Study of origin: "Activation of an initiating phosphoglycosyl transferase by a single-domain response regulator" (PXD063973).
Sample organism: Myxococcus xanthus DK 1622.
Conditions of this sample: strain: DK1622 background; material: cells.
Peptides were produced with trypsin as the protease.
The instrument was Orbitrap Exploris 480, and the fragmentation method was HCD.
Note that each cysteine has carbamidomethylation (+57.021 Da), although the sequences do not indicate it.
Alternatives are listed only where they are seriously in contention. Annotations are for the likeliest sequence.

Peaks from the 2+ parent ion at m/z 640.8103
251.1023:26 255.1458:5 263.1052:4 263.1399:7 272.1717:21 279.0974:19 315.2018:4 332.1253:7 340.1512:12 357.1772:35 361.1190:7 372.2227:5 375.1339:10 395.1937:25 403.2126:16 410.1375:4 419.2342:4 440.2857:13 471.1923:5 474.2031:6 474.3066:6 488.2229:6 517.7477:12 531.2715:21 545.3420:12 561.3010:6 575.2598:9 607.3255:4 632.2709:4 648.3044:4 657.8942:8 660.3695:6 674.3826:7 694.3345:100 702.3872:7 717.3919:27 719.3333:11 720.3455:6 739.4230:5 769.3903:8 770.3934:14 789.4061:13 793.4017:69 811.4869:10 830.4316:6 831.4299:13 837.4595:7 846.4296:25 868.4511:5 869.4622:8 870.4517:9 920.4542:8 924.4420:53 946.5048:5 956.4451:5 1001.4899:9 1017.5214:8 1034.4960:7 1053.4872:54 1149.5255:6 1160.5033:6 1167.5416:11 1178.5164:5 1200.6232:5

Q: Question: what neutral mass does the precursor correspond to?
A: The m/z less the proton mass (1.00728), all multiplied by 2, is 1279.606 Da.

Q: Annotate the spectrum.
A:
- 272.1717: y2 +PR
- 403.2126: y3 +M
- 531.2715: y4 +Q
- 694.3345: y5 +Y
- 793.4017: y6 +V
- 924.4420: y7 +M
- 1053.4872: y8 +E
- 357.1772: b3 +LNE
- 488.2229: b4 +M
- 255.1458: y2-NH3
- 1149.5255: y9-H2O
- 575.2598: y9-H2O^2+
- 340.1512: b3-NH3
- 471.1923: b4-NH3
- 263.1399: internal VY
- 375.1339: internal NEM
- 474.2031: internal NEMV

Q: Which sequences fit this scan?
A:
1. LNEMVYQMPR (confident, 99%)
Likely interfering peptide: DYMVYYAGPAK (2+), giving b2 279.0974, y3 315.2018, y4 372.2227, b3 410.1375, y7 769.3903, y8 868.4511